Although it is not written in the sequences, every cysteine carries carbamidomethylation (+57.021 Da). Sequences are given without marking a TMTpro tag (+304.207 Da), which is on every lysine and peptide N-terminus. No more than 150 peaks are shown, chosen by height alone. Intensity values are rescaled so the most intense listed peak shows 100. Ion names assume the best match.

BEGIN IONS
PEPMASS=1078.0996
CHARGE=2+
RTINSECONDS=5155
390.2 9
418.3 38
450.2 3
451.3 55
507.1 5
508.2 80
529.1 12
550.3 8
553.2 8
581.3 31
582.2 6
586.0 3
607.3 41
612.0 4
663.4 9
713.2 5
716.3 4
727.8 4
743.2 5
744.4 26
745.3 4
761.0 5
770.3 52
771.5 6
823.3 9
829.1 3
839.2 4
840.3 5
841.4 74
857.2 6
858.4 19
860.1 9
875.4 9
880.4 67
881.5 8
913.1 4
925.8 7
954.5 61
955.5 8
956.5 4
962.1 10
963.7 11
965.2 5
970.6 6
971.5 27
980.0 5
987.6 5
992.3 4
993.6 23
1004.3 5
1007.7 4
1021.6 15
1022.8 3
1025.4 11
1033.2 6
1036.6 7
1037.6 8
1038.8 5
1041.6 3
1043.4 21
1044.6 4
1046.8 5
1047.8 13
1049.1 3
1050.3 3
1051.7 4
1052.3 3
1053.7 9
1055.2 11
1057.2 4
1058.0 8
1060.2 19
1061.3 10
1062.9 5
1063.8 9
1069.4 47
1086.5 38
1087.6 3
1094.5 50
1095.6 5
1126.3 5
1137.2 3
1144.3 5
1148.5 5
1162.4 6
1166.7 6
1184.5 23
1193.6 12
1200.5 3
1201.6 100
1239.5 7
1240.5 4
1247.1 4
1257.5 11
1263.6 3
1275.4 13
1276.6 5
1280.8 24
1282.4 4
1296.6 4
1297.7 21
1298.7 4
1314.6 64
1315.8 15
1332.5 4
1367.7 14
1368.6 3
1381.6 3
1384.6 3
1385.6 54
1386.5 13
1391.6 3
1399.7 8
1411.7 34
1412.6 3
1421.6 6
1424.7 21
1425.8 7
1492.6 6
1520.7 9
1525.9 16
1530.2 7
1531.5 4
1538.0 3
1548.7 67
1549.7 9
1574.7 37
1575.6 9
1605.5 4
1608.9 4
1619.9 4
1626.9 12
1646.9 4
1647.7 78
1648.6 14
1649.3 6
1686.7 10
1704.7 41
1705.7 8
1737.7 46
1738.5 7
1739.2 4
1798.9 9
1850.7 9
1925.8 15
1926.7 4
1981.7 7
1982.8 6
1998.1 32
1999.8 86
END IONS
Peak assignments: 451.3 = y1 +K, 508.2 = y2 +G, 607.3 = y3 +V, 770.3 = y4 +Y, 841.4 = y5 +A, 954.5 = y6 +I, 1184.5 = y8 +DD, 1297.7 = y9 +L, 1411.7 = y10 +N, 1574.7 = y11 +Y, 1737.7 = y12 +Y, 418.3 = b1 +L, 581.3 = b2 +Y, 744.4 = b3 +Y, 858.4 = b4 +N, 971.5 = b5 +L, 1086.5 = b6 +D, 1201.6 = b7 +D, 1314.6 = b8 +I, 1385.6 = b9 +A, 1548.7 = b10 +Y, 1647.7 = b11 +V, 1704.7 = b12 +G, 840.3 = b4-H2O, 1296.6 = b8-H2O, 1367.7 = b9-H2O, 1686.7 = b12-H2O, 390.2 = a1, 553.2 = a2, 716.3 = a3, 1520.7 = a10, 582.2 = b2 isotope, 745.3 = b3 isotope, 771.5 = y4 isotope, 955.5 = y6 isotope, 1087.6 = b6 isotope, 1298.7 = y9 isotope, 1315.8 = b8 isotope, 1386.5 = b9 isotope, 1412.6 = y10 isotope, 1549.7 = b10 isotope, 1575.6 = y11 isotope, 1648.6 = b11 isotope, 1705.7 = b12 isotope
Best hit: LYYNLDDIAYVGK
Confidence: confident, 99%
Monoisotopic mass: 2154.1858 Da
Matched intensity: 56%
Cleavages seen: 12 of 12
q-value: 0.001
Protein: Lipoamide acyltransferase component of branched-chain alpha-keto acid dehydrogenase complex, mitochondrial (DBT, P11182)
Residues: 121-133
Taxon: Homo sapiens

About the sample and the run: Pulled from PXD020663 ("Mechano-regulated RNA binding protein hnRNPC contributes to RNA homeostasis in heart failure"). Species of origin: Homo sapiens. The enzyme used for digestion was trypsin. The spectra come from Orbitrap Fusion Lumos, and fragmentation was by CID. Low-resolution MS/MS; allow 0.5 m/z on fragment masses.